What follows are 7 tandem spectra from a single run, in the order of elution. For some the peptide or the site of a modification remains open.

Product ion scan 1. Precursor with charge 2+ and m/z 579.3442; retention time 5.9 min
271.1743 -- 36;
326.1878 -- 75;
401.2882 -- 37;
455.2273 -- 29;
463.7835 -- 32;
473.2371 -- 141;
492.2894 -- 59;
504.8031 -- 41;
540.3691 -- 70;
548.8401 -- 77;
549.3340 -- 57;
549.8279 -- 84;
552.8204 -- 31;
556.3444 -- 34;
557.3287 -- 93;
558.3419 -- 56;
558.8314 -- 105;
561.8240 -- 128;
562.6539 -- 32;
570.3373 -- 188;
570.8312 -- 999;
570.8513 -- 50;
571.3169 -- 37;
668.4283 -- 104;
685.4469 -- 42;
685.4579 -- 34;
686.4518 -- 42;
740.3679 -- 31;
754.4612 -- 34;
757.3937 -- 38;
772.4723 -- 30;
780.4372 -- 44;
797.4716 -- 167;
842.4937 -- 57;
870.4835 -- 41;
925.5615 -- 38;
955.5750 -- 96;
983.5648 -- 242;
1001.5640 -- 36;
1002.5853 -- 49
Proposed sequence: GGTKEQRILR (fairly high)
Peak identities:
271.1743 -- 36 (y2-NH3);
326.1878 -- 75 (b4-H2O);
401.2882 -- 37 (y3);
455.2273 -- 29 (b5-H2O);
463.7835 -- 32 (none);
473.2371 -- 141 (b5);
492.2894 -- 59 (b9++);
504.8031 -- 41 (none);
540.3691 -- 70 (y4-NH3);
548.8401 -- 77 (none);
549.3340 -- 57 (none);
549.8279 -- 84 (none);
552.8204 -- 31 (none);
556.3444 -- 34 (none);
557.3287 -- 93 (none);
558.3419 -- 56 (none);
558.8314 -- 105 (none);
561.8240 -- 128 (none);
562.6539 -- 32 (none);
570.3373 -- 188 (precursor-H2O++);
570.8312 -- 999 (precursor-NH3++);
570.8513 -- 50 (none);
571.3169 -- 37 (none);
668.4283 -- 104 (y5-NH3);
685.4469 -- 42 (y5);
685.4579 -- 34 (none);
686.4518 -- 42 (none);
740.3679 -- 31 (b7-NH3);
754.4612 -- 34 (none);
757.3937 -- 38 (b7);
772.4723 -- 30 (none);
780.4372 -- 44 (none);
797.4716 -- 167 (y6-NH3);
842.4937 -- 57 (none);
870.4835 -- 41 (b8);
925.5615 -- 38 (y7-NH3);
955.5750 -- 96 (a9);
983.5648 -- 242 (b9);
1001.5640 -- 36 (none);
1002.5853 -- 49 (none)

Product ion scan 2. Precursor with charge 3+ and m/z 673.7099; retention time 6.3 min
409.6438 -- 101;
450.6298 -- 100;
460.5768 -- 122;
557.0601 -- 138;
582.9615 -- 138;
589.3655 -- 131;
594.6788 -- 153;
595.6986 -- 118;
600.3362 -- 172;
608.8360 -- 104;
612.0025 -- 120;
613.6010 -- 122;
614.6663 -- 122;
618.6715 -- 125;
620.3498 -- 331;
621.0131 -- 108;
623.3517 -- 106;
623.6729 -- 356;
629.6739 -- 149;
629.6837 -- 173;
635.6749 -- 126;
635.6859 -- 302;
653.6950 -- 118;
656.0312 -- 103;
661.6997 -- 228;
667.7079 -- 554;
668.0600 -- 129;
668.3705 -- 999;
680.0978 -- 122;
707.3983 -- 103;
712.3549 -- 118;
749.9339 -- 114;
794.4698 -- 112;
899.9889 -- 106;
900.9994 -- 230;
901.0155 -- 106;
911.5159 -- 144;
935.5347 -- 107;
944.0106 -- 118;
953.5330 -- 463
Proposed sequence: QAAALSKSKKSEKSGTITSP (low)
Peak identities:
409.6438 -- 101 (none);
450.6298 -- 100 (none);
460.5768 -- 122 (none);
557.0601 -- 138 (none);
582.9615 -- 138 (none);
589.3655 -- 131 (none);
594.6788 -- 153 (none);
595.6986 -- 118 (none);
600.3362 -- 172 (none);
608.8360 -- 104 (none);
612.0025 -- 120 (none);
613.6010 -- 122 (none);
614.6663 -- 122 (none);
618.6715 -- 125 (none);
620.3498 -- 331 (none);
621.0131 -- 108 (none);
623.3517 -- 106 (none);
623.6729 -- 356 (none);
629.6739 -- 149 (none);
629.6837 -- 173 (none);
635.6749 -- 126 (none);
635.6859 -- 302 (none);
653.6950 -- 118 (none);
656.0312 -- 103 (none);
661.6997 -- 228 (none);
667.7079 -- 554 (precursor-H2O+++);
668.0600 -- 129 (none);
668.3705 -- 999 (none);
680.0978 -- 122 (none);
707.3983 -- 103 (none);
712.3549 -- 118 (none);
749.9339 -- 114 (none);
794.4698 -- 112 (none);
899.9889 -- 106 (b18-H2O++);
900.9994 -- 230 (none);
901.0155 -- 106 (none);
911.5159 -- 144 (none);
935.5347 -- 107 (none);
944.0106 -- 118 (b19-NH3++);
953.5330 -- 463 (none)

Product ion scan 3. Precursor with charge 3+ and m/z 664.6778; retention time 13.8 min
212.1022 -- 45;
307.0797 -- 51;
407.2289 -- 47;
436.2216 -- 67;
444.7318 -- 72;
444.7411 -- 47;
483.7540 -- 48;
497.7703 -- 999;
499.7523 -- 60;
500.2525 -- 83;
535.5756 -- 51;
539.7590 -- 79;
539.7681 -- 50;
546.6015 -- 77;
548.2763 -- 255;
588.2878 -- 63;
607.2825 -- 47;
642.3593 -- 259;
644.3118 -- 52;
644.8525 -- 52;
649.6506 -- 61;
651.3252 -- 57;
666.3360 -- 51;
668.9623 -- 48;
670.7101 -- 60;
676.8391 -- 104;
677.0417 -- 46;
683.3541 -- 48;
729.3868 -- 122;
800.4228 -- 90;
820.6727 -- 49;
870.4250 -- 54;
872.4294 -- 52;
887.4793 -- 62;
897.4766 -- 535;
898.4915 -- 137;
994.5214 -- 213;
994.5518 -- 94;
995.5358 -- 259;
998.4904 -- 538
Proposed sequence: STKPQAQEQPPASPEALRG (fairly high)
Peak identities:
212.1022 -- 45 (none);
307.0797 -- 51 (none);
407.2289 -- 47 (none);
436.2216 -- 67 (none);
444.7318 -- 72 (none);
444.7411 -- 47 (none);
483.7540 -- 48 (none);
497.7703 -- 999 (y10++);
499.7523 -- 60 (b9++);
500.2525 -- 83 (none);
535.5756 -- 51 (none);
539.7590 -- 79 (b10-NH3++);
539.7681 -- 50 (none);
546.6015 -- 77 (none);
548.2763 -- 255 (b10++);
588.2878 -- 63 (b11-NH3++);
607.2825 -- 47 (none);
642.3593 -- 259 (y6);
644.3118 -- 52 (none);
644.8525 -- 52 (none);
649.6506 -- 61 (none);
651.3252 -- 57 (none);
666.3360 -- 51 (none);
668.9623 -- 48 (none);
670.7101 -- 60 (none);
676.8391 -- 104 (none);
677.0417 -- 46 (none);
683.3541 -- 48 (none);
729.3868 -- 122 (y7);
800.4228 -- 90 (y8);
820.6727 -- 49 (none);
870.4250 -- 54 (b8);
872.4294 -- 52 (b17-NH3++);
887.4793 -- 62 (none);
897.4766 -- 535 (y9);
898.4915 -- 137 (none);
994.5214 -- 213 (y10);
994.5518 -- 94 (none);
995.5358 -- 259 (none);
998.4904 -- 538 (b9)

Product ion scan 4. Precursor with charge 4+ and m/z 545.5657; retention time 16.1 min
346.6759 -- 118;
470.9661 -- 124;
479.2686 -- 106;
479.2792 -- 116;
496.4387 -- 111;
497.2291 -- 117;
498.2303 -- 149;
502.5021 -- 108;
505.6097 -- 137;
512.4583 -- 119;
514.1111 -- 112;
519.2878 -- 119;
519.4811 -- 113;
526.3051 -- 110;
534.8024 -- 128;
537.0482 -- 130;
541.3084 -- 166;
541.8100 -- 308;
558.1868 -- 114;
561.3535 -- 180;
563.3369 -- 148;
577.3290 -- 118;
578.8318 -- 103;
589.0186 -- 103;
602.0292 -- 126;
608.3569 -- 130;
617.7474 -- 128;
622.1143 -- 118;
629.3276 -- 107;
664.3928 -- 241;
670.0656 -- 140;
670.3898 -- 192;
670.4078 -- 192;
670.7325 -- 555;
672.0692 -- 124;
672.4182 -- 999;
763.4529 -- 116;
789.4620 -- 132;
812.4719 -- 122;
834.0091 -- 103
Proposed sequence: GNWRPPQPVKGRVVRASFK (low)
Peak identities:
346.6759 -- 118 (none);
470.9661 -- 124 (none);
479.2686 -- 106 (internal-RPPQ);
479.2792 -- 116 (none);
496.4387 -- 111 (none);
497.2291 -- 117 (b4-NH3);
498.2303 -- 149 (none);
502.5021 -- 108 (none);
505.6097 -- 137 (none);
512.4583 -- 119 (none);
514.1111 -- 112 (none);
519.2878 -- 119 (none);
519.4811 -- 113 (none);
526.3051 -- 110 (none);
534.8024 -- 128 (none);
537.0482 -- 130 (none);
541.3084 -- 166 (precursor-NH3++++);
541.8100 -- 308 (none);
558.1868 -- 114 (none);
561.3535 -- 180 (none);
563.3369 -- 148 (none);
577.3290 -- 118 (none);
578.8318 -- 103 (none);
589.0186 -- 103 (none);
602.0292 -- 126 (none);
608.3569 -- 130 (y5);
617.7474 -- 128 (none);
622.1143 -- 118 (none);
629.3276 -- 107 (none);
664.3928 -- 241 (none);
670.0656 -- 140 (y17+++);
670.3898 -- 192 (none);
670.4078 -- 192 (none);
670.7325 -- 555 (none);
672.0692 -- 124 (none);
672.4182 -- 999 (y12++);
763.4529 -- 116 (none);
789.4620 -- 132 (y7-NH3);
812.4719 -- 122 (none);
834.0091 -- 103 (none)

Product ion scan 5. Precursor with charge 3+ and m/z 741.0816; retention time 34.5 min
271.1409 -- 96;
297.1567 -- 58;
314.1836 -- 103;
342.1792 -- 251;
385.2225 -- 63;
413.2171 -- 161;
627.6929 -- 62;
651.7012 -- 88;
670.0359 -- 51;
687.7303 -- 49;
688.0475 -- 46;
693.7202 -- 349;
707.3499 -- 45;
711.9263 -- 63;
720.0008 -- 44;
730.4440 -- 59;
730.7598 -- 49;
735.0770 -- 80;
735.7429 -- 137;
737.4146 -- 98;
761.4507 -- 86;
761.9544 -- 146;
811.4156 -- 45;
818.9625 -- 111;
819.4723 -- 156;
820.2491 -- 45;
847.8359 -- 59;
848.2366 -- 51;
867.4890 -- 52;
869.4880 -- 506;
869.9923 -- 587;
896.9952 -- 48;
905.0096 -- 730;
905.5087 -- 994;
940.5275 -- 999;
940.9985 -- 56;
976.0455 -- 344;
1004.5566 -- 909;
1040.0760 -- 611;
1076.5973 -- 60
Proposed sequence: AAAGAAATDLEVVRGKRSALFF (fairly high)
Peak identities:
271.1409 -- 96 (b4);
297.1567 -- 58 (none);
314.1836 -- 103 (a5);
342.1792 -- 251 (b5);
385.2225 -- 63 (a6);
413.2171 -- 161 (b6);
627.6929 -- 62 (none);
651.7012 -- 88 (none);
670.0359 -- 51 (y19+++);
687.7303 -- 49 (none);
688.0475 -- 46 (none);
693.7202 -- 349 (y20+++);
707.3499 -- 45 (none);
711.9263 -- 63 (none);
720.0008 -- 44 (none);
730.4440 -- 59 (none);
730.7598 -- 49 (none);
735.0770 -- 80 (precursor-H2O+++);
735.7429 -- 137 (none);
737.4146 -- 98 (none);
761.4507 -- 86 (y13++);
761.9544 -- 146 (y13++ isotope);
811.4156 -- 45 (none);
818.9625 -- 111 (y14++);
819.4723 -- 156 (none);
820.2491 -- 45 (none);
847.8359 -- 59 (none);
848.2366 -- 51 (none);
867.4890 -- 52 (none);
869.4880 -- 506 (y15++);
869.9923 -- 587 (y15++ isotope);
896.9952 -- 48 (none);
905.0096 -- 730 (y16++);
905.5087 -- 994 (y16++ isotope);
940.5275 -- 999 (y17++);
940.9985 -- 56 (none);
976.0455 -- 344 (y18++);
1004.5566 -- 909 (y19++);
1040.0760 -- 611 (y20++);
1076.5973 -- 60 (none)

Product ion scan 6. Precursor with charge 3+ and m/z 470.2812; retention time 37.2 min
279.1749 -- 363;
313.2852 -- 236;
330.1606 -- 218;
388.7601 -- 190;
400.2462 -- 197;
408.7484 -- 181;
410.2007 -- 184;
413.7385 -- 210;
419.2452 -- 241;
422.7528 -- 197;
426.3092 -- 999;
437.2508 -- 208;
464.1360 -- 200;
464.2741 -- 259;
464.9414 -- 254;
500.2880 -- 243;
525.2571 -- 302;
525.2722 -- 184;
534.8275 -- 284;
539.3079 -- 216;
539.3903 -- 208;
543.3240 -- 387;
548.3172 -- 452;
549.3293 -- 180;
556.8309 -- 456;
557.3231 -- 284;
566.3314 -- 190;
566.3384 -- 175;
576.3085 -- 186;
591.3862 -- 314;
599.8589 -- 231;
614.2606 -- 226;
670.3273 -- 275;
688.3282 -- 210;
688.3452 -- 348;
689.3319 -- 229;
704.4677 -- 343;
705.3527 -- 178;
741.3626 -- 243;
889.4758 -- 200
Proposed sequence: QTKPSYLAKLIF (fairly high)
Peak identities:
279.1749 -- 363 (none);
313.2852 -- 236 (none);
330.1606 -- 218 (none);
388.7601 -- 190 (none);
400.2462 -- 197 (none);
408.7484 -- 181 (none);
410.2007 -- 184 (none);
413.7385 -- 210 (none);
419.2452 -- 241 (none);
422.7528 -- 197 (none);
426.3092 -- 999 (internal-LAKL);
437.2508 -- 208 (b4-H2O);
464.1360 -- 200 (none);
464.2741 -- 259 (precursor-H2O+++);
464.9414 -- 254 (none);
500.2880 -- 243 (b9-H2O++);
525.2571 -- 302 (none);
525.2722 -- 184 (b5-NH3);
534.8275 -- 284 (none);
539.3079 -- 216 (none);
539.3903 -- 208 (none);
543.3240 -- 387 (none);
548.3172 -- 452 (none);
549.3293 -- 180 (none);
556.8309 -- 456 (b10-H2O++);
557.3231 -- 284 (b10-NH3++);
566.3314 -- 190 (none);
566.3384 -- 175 (none);
576.3085 -- 186 (none);
591.3862 -- 314 (y5);
599.8589 -- 231 (none);
614.2606 -- 226 (none);
670.3273 -- 275 (none);
688.3282 -- 210 (b6-NH3);
688.3452 -- 348 (none);
689.3319 -- 229 (none);
704.4677 -- 343 (y6);
705.3527 -- 178 (b6);
741.3626 -- 243 (none);
889.4758 -- 200 (b8)

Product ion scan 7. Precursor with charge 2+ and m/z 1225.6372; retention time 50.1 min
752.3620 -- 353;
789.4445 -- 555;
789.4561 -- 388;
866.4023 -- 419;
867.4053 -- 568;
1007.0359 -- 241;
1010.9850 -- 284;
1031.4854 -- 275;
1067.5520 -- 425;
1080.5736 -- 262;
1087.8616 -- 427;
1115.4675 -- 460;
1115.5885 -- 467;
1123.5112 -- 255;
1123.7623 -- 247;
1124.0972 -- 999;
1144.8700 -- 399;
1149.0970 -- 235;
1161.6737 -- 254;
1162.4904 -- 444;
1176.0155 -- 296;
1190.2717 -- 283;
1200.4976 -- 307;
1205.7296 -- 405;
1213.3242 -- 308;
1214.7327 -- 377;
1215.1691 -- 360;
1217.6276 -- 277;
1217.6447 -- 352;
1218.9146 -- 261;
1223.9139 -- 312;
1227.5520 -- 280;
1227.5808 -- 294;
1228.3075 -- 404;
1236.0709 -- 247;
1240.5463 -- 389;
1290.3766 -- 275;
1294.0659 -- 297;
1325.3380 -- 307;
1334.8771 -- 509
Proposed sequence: QYFALENPGTIRVGDPVYLLGQ (low)
Peak identities:
752.3620 -- 353 (b6);
789.4445 -- 555 (none);
789.4561 -- 388 (y7);
866.4023 -- 419 (b7);
867.4053 -- 568 (none);
1007.0359 -- 241 (none);
1010.9850 -- 284 (none);
1031.4854 -- 275 (none);
1067.5520 -- 425 (b19++);
1080.5736 -- 262 (none);
1087.8616 -- 427 (none);
1115.4675 -- 460 (none);
1115.5885 -- 467 (b20-NH3++);
1123.5112 -- 255 (none);
1123.7623 -- 247 (none);
1124.0972 -- 999 (b20++);
1144.8700 -- 399 (none);
1149.0970 -- 235 (none);
1161.6737 -- 254 (none);
1162.4904 -- 444 (none);
1176.0155 -- 296 (none);
1190.2717 -- 283 (none);
1200.4976 -- 307 (none);
1205.7296 -- 405 (none);
1213.3242 -- 308 (none);
1214.7327 -- 377 (none);
1215.1691 -- 360 (none);
1217.6276 -- 277 (none);
1217.6447 -- 352 (none);
1218.9146 -- 261 (none);
1223.9139 -- 312 (none);
1227.5520 -- 280 (none);
1227.5808 -- 294 (none);
1228.3075 -- 404 (none);
1236.0709 -- 247 (none);
1240.5463 -- 389 (none);
1290.3766 -- 275 (none);
1294.0659 -- 297 (none);
1325.3380 -- 307 (none);
1334.8771 -- 509 (none)

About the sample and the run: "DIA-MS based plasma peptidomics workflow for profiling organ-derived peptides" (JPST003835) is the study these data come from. The sample originates from Mus musculus. The study builds a DIA-MS peptidomics workflow for mouse plasma, using organ-derived peptides to make empirical spectral libraries. Peptide extracts from plasma and eleven organs were acquired by DDA and DIA, used to build libraries, and then applied to plasma DIA data. Sample conditions: material: liver; extract: endogenous peptide extract. The peptides were not produced by a protease digestion step. The peptides were measured on timsTOF HT.